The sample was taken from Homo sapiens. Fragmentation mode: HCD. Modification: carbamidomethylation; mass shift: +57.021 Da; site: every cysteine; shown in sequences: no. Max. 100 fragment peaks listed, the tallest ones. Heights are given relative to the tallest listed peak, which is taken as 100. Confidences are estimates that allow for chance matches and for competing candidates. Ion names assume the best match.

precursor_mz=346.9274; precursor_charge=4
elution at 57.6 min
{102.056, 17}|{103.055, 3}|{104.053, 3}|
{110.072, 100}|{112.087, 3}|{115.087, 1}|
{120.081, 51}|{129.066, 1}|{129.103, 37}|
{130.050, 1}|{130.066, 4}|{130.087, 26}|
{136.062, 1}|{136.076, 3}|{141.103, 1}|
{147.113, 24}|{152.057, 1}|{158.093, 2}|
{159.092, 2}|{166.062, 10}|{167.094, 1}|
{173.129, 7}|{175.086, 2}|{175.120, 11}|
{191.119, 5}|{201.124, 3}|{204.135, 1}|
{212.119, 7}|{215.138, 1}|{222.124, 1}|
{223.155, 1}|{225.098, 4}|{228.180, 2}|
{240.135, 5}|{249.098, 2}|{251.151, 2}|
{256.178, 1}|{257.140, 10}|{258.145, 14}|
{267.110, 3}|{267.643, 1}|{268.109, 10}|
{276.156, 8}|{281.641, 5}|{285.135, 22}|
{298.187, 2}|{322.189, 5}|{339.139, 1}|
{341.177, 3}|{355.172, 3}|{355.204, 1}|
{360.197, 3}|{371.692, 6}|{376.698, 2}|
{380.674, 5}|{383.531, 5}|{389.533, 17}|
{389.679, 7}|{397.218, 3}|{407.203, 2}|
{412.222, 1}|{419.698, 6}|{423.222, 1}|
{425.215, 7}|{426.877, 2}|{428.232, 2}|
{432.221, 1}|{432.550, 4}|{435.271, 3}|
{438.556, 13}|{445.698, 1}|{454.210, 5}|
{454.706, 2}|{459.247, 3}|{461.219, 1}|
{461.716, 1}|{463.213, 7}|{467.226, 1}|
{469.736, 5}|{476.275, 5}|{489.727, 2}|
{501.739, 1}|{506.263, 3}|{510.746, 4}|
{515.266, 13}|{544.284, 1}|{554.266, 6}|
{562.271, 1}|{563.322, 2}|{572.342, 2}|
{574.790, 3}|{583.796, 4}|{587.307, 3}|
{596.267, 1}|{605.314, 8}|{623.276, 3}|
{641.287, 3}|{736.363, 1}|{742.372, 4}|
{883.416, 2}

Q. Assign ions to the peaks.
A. [(147.113, "y1 +K"), (276.156, "y2 +Q[Deamidated]"), (476.275, "y4 +SI"), (605.314, "y5 +E"), (742.372, "y6 +H"), (371.692, "y6++"), (428.232, "y7++ +L"), (515.266, "y9++ +SS"), (583.796, "y10++ +H"), (389.533, "y10+++"), (438.556, "y11+++ +F"), (129.103, "y1-H2O"), (130.087, "y1-NH3"), (258.145, "y2-H2O"), (130.066, "y2-NH3++"), (459.247, "y4-NH3"), (587.307, "y5-H2O"), (506.263, "y9-H2O++"), (574.790, "y10-H2O++"), (489.727, "b9-H2O++"), (191.119, "a2"), (173.129, "SL-CO internal"), (201.124, "SL internal"), (223.155, "LH-CO internal"), (225.098, "HS internal"), (249.098, "HE-H2O internal"), (251.151, "LH internal"), (257.140, "FH-CO internal"), (267.110, "HE internal"), (285.135, "FH internal"), (425.215, "HSSL internal"), (467.226, "SLHE internal"), (102.056, "E immonium"), (110.072, "H immonium"), (120.081, "F immonium")]

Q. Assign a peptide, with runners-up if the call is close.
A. AFHSSLHESIQ[Deamidated]K
Probability: 0.99

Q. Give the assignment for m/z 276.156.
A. m/z 276.156 represents y2, namely the last 2 residues (QK), charge 1+.

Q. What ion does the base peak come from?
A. The peak at m/z 110.072 comes from H immonium, that is, the immonium ion of histidine.